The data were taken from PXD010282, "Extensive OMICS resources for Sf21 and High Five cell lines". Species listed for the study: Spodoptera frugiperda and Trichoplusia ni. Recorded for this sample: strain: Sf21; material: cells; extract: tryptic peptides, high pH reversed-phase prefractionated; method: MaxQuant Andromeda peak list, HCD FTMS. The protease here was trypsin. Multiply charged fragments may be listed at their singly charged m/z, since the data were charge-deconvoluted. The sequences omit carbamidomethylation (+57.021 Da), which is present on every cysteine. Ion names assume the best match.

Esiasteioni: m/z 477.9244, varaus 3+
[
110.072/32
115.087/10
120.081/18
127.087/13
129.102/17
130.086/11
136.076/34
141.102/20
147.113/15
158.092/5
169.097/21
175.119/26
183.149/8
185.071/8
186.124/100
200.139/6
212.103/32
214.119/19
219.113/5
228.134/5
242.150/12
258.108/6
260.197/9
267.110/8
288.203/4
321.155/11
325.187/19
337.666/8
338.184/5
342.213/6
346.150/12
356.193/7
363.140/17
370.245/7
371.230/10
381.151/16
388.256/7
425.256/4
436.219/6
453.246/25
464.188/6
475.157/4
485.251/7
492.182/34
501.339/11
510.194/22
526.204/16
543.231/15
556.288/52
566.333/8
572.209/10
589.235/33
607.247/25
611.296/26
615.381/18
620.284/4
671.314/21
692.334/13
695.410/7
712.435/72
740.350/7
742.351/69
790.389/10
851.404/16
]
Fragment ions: immonium H 110.072 | y1-H2O 129.102 | y1-NH3 130.086 | y1 147.113 | y2 260.197 | int. IPN 325.187 | int. NIQ 356.193 | b3-H2O 363.140 | y3-H2O 370.245 | y3-NH3 371.230 | b3 381.151 | y3 388.256 | int. PNIQ 453.246 | b4-H2O 492.182 | y4 501.339 | b4 510.194 | int. PNIQI 566.333 | b5-H2O 589.235 | b5 607.247 | y5 615.381 | y6-NH3 695.410 | y6 712.435
Best hit: ENHEPIPNIQIK
Confidence in the match: almost certain
Modified residues: none
Matched intensity: 38%
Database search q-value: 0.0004
Stretches of unproven order: E1-H3